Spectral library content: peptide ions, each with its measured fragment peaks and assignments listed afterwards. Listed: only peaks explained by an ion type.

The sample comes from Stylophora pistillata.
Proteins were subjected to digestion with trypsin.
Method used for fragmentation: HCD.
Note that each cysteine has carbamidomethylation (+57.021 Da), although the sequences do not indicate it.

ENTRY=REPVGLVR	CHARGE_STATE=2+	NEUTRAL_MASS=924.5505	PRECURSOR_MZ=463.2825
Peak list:
[175.119 100] y1
[454.769 96] precursor-17^2+
[640.413 93] y6
[652.378 53] b6
[751.444 42] b7
[723.454 39] a7
[769.457 39] y7
[286.149 30] b2
[157.108 20] y1-18
[257.162 18] y2-17
[539.293 18] b5
[454.277 17] precursor-18^2+
[158.092 16] y1-17
[227.102 11] EP internal
[269.125 8] b2-17
[624.385 7] a6
[199.108 5] EP-28 internal
[635.346 5] b6-17
[320.709 5] y6^2+
[444.295 5] y4
[326.692 5] b6^2+
//
Confidence in the match: 99%

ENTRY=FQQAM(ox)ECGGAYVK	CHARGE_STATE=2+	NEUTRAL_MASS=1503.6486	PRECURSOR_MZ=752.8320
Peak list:
[120.081 100] F immonium
[276.134 72] b2
[1101.471 38] y10
[1037.470 37] y10-64
[1229.527 34] y11
[1030.433 28] y9
[883.397 27] y8
[147.113 26] y1
[259.108 25] b2-17
[1165.530 24] y11-64
[966.437 24] y9-64
[594.324 22] y6
[606.263 22] y11-18^2+
[1212.503 19] y11-17
[136.075 18] Y immonium
[404.192 17] b3
[246.180 15] y2
[409.246 15] y3
[129.102 14] y1-18
[670.294 11] y12-18^2+
[130.086 10] y1-17
[475.231 8] b4
[537.303 8] y5
[1211.513 8] y11-18
[865.391 6] y8-18
[387.166 6] b3-17
[480.282 5] y4
//
Confidence in the match: 99%

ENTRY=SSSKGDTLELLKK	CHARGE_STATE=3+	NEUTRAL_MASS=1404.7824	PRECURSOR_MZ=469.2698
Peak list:
[129.102 100] y1-18
[630.417 61] y5
[663.293 47] b7
[501.375 35] y4
[147.113 26] y1
[645.280 25] b7-18
[275.207 22] y2
[616.365 21] y11^2+
[147.076 21] a2
[306.707 19] y5-18^2+
[388.290 17] y3
[130.086 14] y1-17
[242.185 14] LK internal
[562.243 14] b6
[612.406 14] y5-18
[175.071 13] b2
[243.133 11] LE internal
[1016.592 11] y9
[776.371 11] b8
[215.139 9] TL internal
[659.883 9] y12^2+
[905.421 9] b9
[216.134 7] SK internal
[251.191 7] y4^2+
[187.143 7] TL-28 internal
[257.196 7] y2-18
[758.364 6] b8-18
[743.498 5] y6
[887.402 4] b9-18
[440.254 4] y12^3+
[225.124 3] LE-18 internal
[572.844 3] y10^2+
[315.712 3] y5^2+
[332.149 3] b7^2+
[388.179 2] SKGD internal
[197.128 2] TL-18 internal
[998.586 2] y9-18
[607.357 2] y11-18^2+
[217.081 2] DT internal
[508.803 2] y9^2+
[157.060 2] b2-18
[356.216 2] LEL internal
[422.778 2] y7^2+
[372.256 2] y6^2+
[635.302 2] a7
[463.263 2] precursor-18^3+
//
Confidence in the match: 99%

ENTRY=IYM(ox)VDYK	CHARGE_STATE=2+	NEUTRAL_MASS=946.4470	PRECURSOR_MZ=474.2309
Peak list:
[136.076 100] Y immonium
[310.176 72] y2
[834.369 71] y6
[249.159 70] a2
[147.113 67] y1
[671.306 63] y5
[129.102 59] y1-18
[770.374 59] y6-64
[130.086 44] y1-17
[607.310 42] y5-64
[524.265 30] y4
[425.201 24] y3
[362.136 19] M(ox)VD internal
[525.198 10] YM(ox)VD internal
[277.153 6] b2
//
Confidence in the match: 99%

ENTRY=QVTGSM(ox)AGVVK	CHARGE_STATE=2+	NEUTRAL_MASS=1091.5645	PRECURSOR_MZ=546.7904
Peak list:
[865.445 100] y9
[200.139 76] a2
[801.446 64] y9-64
[537.783 63] precursor-18^2+
[129.102 49] y1-18
[147.113 45] y1
[764.396 44] y8
[246.180 28] y2
[130.086 23] y1-17
[424.221 23] y9-18^2+
[210.124 23] b2-18
[700.395 22] y8-64
[228.134 21] b2
[707.374 19] y7
[402.271 18] y4
[312.155 17] b3-17
[829.386 16] b9-18
[433.226 15] y9^2+
[473.308 14] y5
[620.348 8] y6
[211.107 8] b2-17
[159.077 6] TG internal
[556.347 6] y6-64
[928.455 6] b10-18
[373.695 5] y8-18^2+
[354.191 5] y7^2+
[643.372 4] y7-64
[311.172 4] b3-18
[345.182 4] y7-18^2+
[131.081 4] TG-28 internal
//
Confidence in the match: 99%